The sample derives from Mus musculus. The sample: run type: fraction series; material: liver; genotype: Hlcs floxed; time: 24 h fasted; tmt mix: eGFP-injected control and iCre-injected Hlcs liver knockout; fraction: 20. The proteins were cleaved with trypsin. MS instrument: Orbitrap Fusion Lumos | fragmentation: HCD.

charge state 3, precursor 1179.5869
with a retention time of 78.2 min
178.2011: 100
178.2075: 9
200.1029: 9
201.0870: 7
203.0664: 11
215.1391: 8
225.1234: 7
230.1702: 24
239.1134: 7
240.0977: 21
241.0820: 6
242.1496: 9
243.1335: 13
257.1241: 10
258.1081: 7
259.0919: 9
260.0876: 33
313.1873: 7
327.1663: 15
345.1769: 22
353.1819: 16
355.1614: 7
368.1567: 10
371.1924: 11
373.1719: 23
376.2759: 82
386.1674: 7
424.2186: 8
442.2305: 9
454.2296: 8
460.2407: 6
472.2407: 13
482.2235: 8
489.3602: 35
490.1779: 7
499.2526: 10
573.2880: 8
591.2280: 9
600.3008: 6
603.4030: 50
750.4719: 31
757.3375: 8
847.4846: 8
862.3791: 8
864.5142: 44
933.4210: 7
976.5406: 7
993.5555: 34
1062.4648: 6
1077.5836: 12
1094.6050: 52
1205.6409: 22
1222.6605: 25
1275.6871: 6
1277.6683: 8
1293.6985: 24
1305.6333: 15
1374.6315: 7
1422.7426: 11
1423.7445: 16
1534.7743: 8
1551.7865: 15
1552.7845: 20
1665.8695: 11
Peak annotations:
ion	m/z
y1	376.2759
y2	489.3602
y3	603.4030
y4	750.4719
y5	864.5142
y6	993.5555
y7	1094.6050
y8	1222.6605
y9	1293.6985
y10	1422.7426
y11	1551.7865
b2	203.0664
b3	260.0876
b4	373.1719
b5	472.2407
b6	573.2880
b9	862.3791
b10	933.4210
b11	1062.4648
b14	1374.6315
y5-NH3	847.4846
y7-NH3	1077.5836
y8-NH3	1205.6409
y9-H2O	1275.6871
b4-H2O	355.1614
b5-H2O	454.2296
b8-H2O	757.3375
a4	345.1769
internal QA	200.1029
internal AE	201.0870
internal EL-CO	215.1391
internal EL-H2O	225.1234
internal EQ-H2O	240.0977
internal EE-H2O	241.0820
internal LQ	242.1496
internal EL	243.1335
internal QQ	257.1241
internal EQ	258.1081
internal EE	259.0919
internal LQA	313.1873
internal ELQ-H2O	353.1819
internal EQQ-H2O	368.1567
internal ELQ	371.1924
internal EQQ	386.1674
internal AELQ	442.2305
internal LEQQ	499.2526
tag ion	230.1702
y10+i	1423.7445
y11+i	1552.7845
Potential peptides:
1) SDGLVTDSSAELQALEQQLEEAQTENFNIK[+229.1629]: 0.99
PTMs: a TMT 6/10/11-plex tag on K30 | Elemental formula: C147[13C]4H243N38[15N]O58 | Calculated mass: 3535.7369 Da | Error: +0.6 ppm | Bonds covered: 20 of 29 | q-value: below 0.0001 | Protein match: Early endosome antigen 1 (Eea1, Q8BL66) | Protein positions: 126-155 | Order not shown by the fragments: S1-D2, D7-S9, L12-A14, L15-L19